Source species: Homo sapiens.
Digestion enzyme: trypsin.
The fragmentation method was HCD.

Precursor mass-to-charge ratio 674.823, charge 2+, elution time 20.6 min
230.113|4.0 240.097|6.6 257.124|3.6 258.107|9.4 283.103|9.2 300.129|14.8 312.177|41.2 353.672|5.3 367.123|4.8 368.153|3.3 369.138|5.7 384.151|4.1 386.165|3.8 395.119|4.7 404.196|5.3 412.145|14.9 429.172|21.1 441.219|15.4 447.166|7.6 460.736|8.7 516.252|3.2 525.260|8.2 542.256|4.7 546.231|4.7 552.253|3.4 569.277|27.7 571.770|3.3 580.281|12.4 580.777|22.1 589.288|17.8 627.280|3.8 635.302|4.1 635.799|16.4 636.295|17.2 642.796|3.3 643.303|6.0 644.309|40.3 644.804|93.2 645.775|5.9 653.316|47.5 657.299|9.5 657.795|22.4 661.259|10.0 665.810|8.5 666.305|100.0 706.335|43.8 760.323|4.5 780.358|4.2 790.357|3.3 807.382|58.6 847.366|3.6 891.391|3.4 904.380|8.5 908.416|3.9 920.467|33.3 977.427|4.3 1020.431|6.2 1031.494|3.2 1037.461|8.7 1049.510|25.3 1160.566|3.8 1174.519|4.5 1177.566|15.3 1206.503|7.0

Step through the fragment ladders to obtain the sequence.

The precursor has m/z 674.823 and charge 2+, which gives a neutral mass of 1347.631 Da.

y series, C-terminal residue first, counted from water plus a proton (19.018):
y2 312.177: +293.159 = a gap that could be H + R
y3 441.219: +129.042 = E
y4 569.277: +128.058 = Q
y5 706.335: +137.058 = H
y6 807.382: +101.047 = T
y7 920.467: +113.085 = L/I
y8 1049.510: +129.043 = E
y9 1177.566: +128.056 = Q
The last y ion falls 171.07 short of MH+, which corresponds to a gap that could be G + N

b series from the N-terminal end, starting value H+ (1.007):
b ion 300.129: +299.122 = unidentified residues
b ion 429.172: +129.043 = E
b ion 542.256: +113.084 = L/I
b ion 643.303: +101.047 = T
b ion 780.358: +137.055 = H
b ion 908.416: +128.058 = Q
b ion 1037.461: +129.045 = E
b ion 1174.519: +137.058 = H
Interval from the last b ion to the full peptide (MH+ less H2O): 156.11 = R

These singly charged ions give only part of the sequence: {171.07}QELTHQEHR. Any L could be I.

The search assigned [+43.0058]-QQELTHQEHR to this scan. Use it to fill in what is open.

The gap of 171.07 is [+43.0058]-Q, calculated 171.064.
Peptide mass: 1347.628 Da (calculated).

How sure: very strong
Identified fragments: 230.113 = internal-QE-CO | 240.097 = internal-QE-H2O | 258.107 = internal-QE | 283.103 = b2-NH3 | 300.129 = b2 | 312.177 = y2 | 353.672 = y5 2+ | 404.196 = y6 2+ | 412.145 = b3-NH3 | 429.172 = b3 | 441.219 = y3 | 460.736 = y7 2+ | 516.252 = y8-H2O 2+ | 525.260 = y8 2+ | 542.256 = b4 | 552.253 = y4-NH3 | 569.277 = y4 | 580.281 = y9-H2O 2+ | 580.777 = y9-NH3 2+ | 589.288 = y9 2+ | 643.303 = b5 | 665.810 = precursor-H2O 2+ | 666.305 = precursor-NH3 2+ | 706.335 = y5 | 780.358 = b6 | 790.357 = y6-NH3 | 807.382 = y6 | 891.391 = b7-NH3 | 908.416 = b7 | 920.467 = y7 | 1020.431 = b8-NH3 | 1031.494 = y8-H2O | 1037.461 = b8 | 1049.510 = y8 | 1174.519 = b9 | 1177.566 = y9